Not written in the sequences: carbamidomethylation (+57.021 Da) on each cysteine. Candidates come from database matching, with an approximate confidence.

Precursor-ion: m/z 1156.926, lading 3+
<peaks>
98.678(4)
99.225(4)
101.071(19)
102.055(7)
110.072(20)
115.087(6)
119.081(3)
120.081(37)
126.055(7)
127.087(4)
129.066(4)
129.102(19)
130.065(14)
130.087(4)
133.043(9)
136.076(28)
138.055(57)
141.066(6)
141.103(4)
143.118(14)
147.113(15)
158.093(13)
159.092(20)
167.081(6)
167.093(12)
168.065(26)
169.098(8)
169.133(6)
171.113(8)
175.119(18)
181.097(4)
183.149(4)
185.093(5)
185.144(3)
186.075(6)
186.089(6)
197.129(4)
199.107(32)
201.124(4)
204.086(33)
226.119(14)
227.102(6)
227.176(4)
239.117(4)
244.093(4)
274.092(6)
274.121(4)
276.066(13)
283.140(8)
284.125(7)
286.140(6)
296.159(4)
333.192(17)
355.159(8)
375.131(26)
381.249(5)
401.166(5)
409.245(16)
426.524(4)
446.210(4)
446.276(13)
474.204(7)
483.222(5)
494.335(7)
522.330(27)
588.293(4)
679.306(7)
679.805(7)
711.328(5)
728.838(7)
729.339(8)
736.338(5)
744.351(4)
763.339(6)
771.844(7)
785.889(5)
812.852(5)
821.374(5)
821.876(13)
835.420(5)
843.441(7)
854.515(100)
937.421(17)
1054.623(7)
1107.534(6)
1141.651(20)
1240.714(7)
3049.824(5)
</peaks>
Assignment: NAPTPQEFREGEDAVIVCDVVSSLPPTIIWK via the M+1 peak (fairly confident, 90%)
Mods: only the fixed ones
Calculated monoisotopic mass: 3466.7443 Da
Explained intensity: 46%
Bond coverage: 12 of 30
Protein match: Neural cell adhesion molecule 1 (NCAM1, P13591)
Protein positions: 122-152
Neutral mass: 3467.756 Da (M+1 peak)
Matched peaks: 101.071 = imm(Q), 102.055 = imm(E), 120.081 = imm(F), 129.102 = y(1)-H2O, 130.087 = y(1)-NH3, 133.043 = imm(C(cam)), 147.113 = y(1), 158.093 = a(2), 159.092 = imm(W), 186.089 = b(2), 283.140 = b(3), 286.140 = int(DAV), 296.159 = int(PTP), 333.192 = y(2), 355.159 = int(PQE), 375.131 = int(VCD), 409.245 = int(LPPT), 446.276 = y(3), 474.204 = int(VCDV), 522.330 = int(PPTII), 736.338 = b(13)++, 763.339 = b(14)-NH3++, 771.844 = b(14)++, 812.852 = b(15)-NH3++, 821.374 = b(15)++, 821.876 = b(15)++ isotope, 854.515 = y(7), 1054.623 = y(9), 1141.651 = y(10), 1240.714 = y(11)

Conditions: The origin of the sample is Homo sapiens. Sample details: material: exosomes. Protein digestion was performed with trypsin. Fragmentation mode: HCD.